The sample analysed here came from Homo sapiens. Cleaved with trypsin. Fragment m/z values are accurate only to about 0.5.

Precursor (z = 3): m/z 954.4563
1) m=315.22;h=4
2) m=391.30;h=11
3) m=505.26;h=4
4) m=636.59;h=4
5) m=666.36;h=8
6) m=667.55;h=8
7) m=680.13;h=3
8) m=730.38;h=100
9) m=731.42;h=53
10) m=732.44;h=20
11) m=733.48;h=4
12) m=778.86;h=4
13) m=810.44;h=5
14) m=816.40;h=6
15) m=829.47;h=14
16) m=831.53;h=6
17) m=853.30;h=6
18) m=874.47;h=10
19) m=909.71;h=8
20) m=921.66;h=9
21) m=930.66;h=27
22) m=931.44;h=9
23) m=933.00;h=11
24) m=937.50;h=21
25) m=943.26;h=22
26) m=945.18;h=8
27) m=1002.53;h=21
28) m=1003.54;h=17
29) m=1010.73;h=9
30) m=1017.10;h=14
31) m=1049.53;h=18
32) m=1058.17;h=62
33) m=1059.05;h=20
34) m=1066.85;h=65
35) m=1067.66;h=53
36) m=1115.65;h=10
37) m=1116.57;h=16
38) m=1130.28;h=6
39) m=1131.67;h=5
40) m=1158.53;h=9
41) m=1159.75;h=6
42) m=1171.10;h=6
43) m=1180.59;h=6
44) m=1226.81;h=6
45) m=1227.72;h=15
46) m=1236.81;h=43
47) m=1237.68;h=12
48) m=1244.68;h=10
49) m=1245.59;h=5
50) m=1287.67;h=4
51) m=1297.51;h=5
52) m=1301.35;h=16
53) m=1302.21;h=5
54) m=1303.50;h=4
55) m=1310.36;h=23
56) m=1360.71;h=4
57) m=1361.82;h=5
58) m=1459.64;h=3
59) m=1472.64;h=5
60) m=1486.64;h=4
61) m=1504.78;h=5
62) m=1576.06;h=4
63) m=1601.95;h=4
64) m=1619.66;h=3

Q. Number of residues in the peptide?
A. It has 25 residues.

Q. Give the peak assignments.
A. {"391.30": "y3 +M(ox)PK", "730.38": "y6 +PEI", "829.47": "y7 +V", "1158.53": "y10 +NTN", "1287.67": "y11 +E", "930.66": "y16++", "315.22": "b3 +GKE", "1002.53": "b9", "1115.65": "b10 +I", "680.13": "b12++ +QD", "1459.64": "b13 +T", "909.71": "b16++ +DEN", "1017.10": "b18++ +TN", "1066.85": "b19++ +V", "921.66": "y16-H2O++", "778.86": "b14-H2O++", "731.42": "y6 13C", "1003.54": "b9 13C"}

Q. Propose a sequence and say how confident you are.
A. GKEQAM(ox)DLIIQDTDENTNVPEIM(ox)PK (prob. 99%)

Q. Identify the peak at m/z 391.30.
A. m/z 391.30 is y3: the last 3 residues (MPK), charge 1+.

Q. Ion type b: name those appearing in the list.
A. b3, b9, b10, b12, b13, b16, b18 and b19.

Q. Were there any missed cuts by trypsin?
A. Uncut after K2; total 1.